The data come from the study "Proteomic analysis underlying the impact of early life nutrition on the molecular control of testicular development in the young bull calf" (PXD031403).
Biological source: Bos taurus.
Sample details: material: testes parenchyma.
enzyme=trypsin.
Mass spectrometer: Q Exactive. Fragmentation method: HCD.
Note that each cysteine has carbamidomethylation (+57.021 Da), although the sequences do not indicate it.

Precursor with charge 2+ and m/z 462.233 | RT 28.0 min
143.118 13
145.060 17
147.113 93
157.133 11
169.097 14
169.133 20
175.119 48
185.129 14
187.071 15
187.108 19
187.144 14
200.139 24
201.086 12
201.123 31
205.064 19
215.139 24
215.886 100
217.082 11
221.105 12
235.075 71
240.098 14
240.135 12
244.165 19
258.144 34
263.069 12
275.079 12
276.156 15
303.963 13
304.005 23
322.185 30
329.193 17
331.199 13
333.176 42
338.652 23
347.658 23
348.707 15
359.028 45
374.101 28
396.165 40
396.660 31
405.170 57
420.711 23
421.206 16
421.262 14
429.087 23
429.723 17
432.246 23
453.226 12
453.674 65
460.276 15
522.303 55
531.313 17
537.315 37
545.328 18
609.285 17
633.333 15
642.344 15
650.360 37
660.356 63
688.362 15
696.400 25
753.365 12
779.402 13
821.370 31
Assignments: {"175.12": "y1 +R", "322.19": "y2 +F", "421.26": "y3 +V", "522.30": "y4 +T", "650.36": "y5 +Q", "779.40": "y6 +E", "145.06": "b2 +SG", "633.33": "y5-NH3", "453.23": "precursor-H2O^2+"}
Top hit: SGEQTVFR (90%)
PTMs: none
Elemental formula: C39H62N12O14
Matched intensity: 14%
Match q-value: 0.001
Protein's organism: Bos taurus
Precursor neutral mass: 922.451 Da